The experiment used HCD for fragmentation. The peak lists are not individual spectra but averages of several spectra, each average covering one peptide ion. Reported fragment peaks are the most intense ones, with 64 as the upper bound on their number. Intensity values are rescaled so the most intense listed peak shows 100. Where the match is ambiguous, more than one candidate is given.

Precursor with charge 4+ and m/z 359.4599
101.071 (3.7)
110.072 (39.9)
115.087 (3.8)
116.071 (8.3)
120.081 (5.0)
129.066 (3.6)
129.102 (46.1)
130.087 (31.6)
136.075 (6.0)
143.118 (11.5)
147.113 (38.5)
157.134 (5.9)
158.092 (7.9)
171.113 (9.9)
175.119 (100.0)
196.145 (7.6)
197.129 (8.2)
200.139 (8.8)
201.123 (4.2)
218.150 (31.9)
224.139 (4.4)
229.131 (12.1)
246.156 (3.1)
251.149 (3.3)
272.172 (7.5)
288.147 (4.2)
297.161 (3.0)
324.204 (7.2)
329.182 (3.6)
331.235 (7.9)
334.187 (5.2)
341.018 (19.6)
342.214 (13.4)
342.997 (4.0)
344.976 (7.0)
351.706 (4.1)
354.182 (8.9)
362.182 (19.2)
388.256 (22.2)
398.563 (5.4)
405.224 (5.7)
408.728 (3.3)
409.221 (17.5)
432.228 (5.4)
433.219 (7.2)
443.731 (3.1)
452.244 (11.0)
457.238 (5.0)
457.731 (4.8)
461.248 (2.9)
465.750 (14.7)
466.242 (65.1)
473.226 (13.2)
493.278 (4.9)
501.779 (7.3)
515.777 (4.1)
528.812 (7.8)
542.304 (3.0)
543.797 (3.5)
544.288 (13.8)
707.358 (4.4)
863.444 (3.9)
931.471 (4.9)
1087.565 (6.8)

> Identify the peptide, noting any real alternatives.
QIHALRDNVGLAK
Match confidence: 0.99

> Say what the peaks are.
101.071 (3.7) [a1]
110.072 (39.9) [imm H]
115.087 (3.8) [?]
116.071 (8.3) [?]
120.081 (5.0) [?]
129.066 (3.6) [?]
129.102 (46.1) [y1-H2O]
130.087 (31.6) [y1-NH3]
136.075 (6.0) [?]
143.118 (11.5) [internal GL-CO]
147.113 (38.5) [y1]
157.134 (5.9) [?]
158.092 (7.9) [?]
171.113 (9.9) [internal GL]
175.119 (100.0) [?]
196.145 (7.6) [?]
197.129 (8.2) [?]
200.139 (8.8) [y2-H2O]
201.123 (4.2) [y2-NH3]
218.150 (31.9) [y2]
224.139 (4.4) [b2-H2O]
229.131 (12.1) [?]
246.156 (3.1) [?]
251.149 (3.3) [internal IH]
272.172 (7.5) [?]
288.147 (4.2) [?]
297.161 (3.0) [?]
324.204 (7.2) [?]
329.182 (3.6) [?]
331.235 (7.9) [y3]
334.187 (5.2) [?]
341.018 (19.6) [?]
342.214 (13.4) [?]
342.997 (4.0) [?]
344.976 (7.0) [?]
351.706 (4.1) [b6-NH3^2]
354.182 (8.9) [?]
362.182 (19.2) [b3-NH3]
388.256 (22.2) [y4]
398.563 (5.4) [y11^3]
405.224 (5.7) [?]
408.728 (3.3) [b7-H2O^2]
409.221 (17.5) [b7-NH3^2]
432.228 (5.4) [?]
433.219 (7.2) [b4-NH3]
443.731 (3.1) [?]
452.244 (11.0) [?]
457.238 (5.0) [?]
457.731 (4.8) [?]
461.248 (2.9) [?]
465.750 (14.7) [b8-H2O^2]
466.242 (65.1) [b8-NH3^2]
473.226 (13.2) [?]
493.278 (4.9) [?]
501.779 (7.3) [?]
515.777 (4.1) [b9-NH3^2]
528.812 (7.8) [y10^2]
542.304 (3.0) [?]
543.797 (3.5) [b10-H2O^2]
544.288 (13.8) [b10-NH3^2]
707.358 (4.4) [?]
863.444 (3.9) [?]
931.471 (4.9) [b8-NH3]
1087.565 (6.8) [b10-NH3]

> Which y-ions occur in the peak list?
y1, y2, y3, y4, y10 and y11.